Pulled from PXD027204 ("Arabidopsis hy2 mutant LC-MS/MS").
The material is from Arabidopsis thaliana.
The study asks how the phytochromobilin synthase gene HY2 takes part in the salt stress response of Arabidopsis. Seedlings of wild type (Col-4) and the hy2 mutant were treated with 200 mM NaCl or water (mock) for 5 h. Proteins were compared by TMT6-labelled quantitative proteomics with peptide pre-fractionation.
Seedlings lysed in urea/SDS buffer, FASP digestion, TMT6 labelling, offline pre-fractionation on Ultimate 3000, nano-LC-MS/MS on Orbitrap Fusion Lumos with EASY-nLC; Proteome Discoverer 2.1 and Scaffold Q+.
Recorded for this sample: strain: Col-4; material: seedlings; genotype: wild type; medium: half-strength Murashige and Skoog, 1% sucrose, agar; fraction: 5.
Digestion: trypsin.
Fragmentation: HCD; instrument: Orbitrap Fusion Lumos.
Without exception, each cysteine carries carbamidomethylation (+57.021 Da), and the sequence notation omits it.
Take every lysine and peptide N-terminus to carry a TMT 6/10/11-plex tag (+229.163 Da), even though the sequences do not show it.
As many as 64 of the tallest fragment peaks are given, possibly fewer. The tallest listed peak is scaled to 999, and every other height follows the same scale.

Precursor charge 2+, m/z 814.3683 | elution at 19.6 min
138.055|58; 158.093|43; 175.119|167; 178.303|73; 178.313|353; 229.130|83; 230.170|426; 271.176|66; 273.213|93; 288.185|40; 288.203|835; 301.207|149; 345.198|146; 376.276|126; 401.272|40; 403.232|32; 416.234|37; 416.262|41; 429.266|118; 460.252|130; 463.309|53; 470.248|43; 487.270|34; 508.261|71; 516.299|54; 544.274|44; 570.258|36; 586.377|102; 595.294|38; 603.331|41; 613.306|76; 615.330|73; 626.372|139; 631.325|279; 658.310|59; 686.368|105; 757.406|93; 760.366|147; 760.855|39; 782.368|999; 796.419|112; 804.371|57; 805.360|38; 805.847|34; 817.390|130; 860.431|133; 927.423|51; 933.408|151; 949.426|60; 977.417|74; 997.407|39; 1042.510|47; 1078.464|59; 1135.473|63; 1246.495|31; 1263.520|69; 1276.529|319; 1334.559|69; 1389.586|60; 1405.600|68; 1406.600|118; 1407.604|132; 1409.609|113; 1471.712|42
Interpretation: AQSDEGCTM[Oxidation]DLR, very strong, 99%
Mods: oxidation on M9
Monoisotopic mass: 1626.7181 Da
Fragment ions: parent-CH4SO++ 782.368 | y2 288.203 | whole tag 230.170 | b10-CH4SO 1276.529 | b4 631.325 | y1 175.119 | y8-CH4SO 933.408 | b1 301.207 | b5 760.366 | b6 817.390 | b2 429.266 | a1 273.213 | b7 977.417 | y11-CH4SO 1263.520 | y2-NH3 271.176 | y10-CH4SO 1135.473 | a7 949.426 | b8 1078.464 | y7-CH4SO 804.371 | b3 516.299 | y1-NH3 158.093 | a4 603.331 | a2 401.272 | y8 997.407 | parent-H2O++ 805.360 | parent-NH3++ 805.847 | y3 403.232